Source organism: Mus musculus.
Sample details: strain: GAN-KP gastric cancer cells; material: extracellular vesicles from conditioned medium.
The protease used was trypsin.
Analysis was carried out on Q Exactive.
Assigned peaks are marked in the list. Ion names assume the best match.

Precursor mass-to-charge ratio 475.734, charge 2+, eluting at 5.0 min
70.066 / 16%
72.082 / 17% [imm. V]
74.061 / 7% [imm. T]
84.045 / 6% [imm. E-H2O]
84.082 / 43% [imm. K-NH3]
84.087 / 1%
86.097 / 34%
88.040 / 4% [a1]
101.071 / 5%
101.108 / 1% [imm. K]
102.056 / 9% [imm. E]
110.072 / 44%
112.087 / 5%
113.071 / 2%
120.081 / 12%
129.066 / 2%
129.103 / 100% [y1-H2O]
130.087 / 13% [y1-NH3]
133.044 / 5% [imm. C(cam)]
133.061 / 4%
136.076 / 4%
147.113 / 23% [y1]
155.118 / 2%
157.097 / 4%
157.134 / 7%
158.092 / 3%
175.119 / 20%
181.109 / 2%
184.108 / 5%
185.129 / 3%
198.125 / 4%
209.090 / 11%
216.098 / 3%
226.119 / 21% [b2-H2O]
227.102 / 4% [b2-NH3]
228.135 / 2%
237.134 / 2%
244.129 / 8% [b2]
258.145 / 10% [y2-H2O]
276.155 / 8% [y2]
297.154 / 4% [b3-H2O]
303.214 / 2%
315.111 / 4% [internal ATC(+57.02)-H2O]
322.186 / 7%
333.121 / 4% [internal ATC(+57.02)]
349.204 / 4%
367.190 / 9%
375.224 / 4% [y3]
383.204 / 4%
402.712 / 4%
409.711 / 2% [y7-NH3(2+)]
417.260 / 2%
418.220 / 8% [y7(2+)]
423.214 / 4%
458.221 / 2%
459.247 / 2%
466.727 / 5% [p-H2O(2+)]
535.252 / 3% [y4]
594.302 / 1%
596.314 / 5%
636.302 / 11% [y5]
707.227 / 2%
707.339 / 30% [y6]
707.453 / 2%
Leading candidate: DKATC(+57.02)VEK [0.99]
Formula: C38H67N11O15S
Monoisotopic mass: 949.4539 Da
Bond coverage: 7 of 7
Source protein: Serotransferrin (TF, Q29443)
Organism: Bos taurus
Neutral mass: 949.453 Da
Residues the ladder does not order: none